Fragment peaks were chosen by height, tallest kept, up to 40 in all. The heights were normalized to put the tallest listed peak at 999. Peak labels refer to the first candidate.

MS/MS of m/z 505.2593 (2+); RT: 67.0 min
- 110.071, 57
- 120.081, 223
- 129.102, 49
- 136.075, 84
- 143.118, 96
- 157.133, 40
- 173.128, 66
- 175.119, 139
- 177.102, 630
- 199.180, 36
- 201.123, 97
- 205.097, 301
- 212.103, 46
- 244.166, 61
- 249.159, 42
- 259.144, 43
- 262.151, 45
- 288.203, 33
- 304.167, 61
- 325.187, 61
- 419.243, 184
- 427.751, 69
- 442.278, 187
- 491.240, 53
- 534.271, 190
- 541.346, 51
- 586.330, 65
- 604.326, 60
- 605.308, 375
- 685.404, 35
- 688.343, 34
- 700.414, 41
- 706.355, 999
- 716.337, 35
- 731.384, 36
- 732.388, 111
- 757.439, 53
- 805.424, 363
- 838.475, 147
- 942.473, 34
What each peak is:
imm. F	120.081
internal VT-CO	173.128
y1	175.119
a2	177.102
internal VT	201.123
b2	205.097
y2	288.203
b3	304.167
y3	419.243
y4	534.271
y5	605.308
y6-H2O	688.343
y6	706.355
y7	805.424
Suggested sequence: GFVTADMIR
Estimated probability: 0.99
Mods: none | Formula: C44H72N12O13S | Calculated monoisotopic mass: 1008.5063 Da | Mass error: -2.2 ppm | Source protein: NADH-cytochrome b5 reductase 1 (CYB5R1, Q9UHQ9) | Protein positions: 255-263 | Taxon: Homo sapiens | Precursor neutral mass: 1008.504 Da

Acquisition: The sample was taken from Homo sapiens. The peptides result from digestion with trypsin. Spectra were acquired on Orbitrap Fusion Lumos.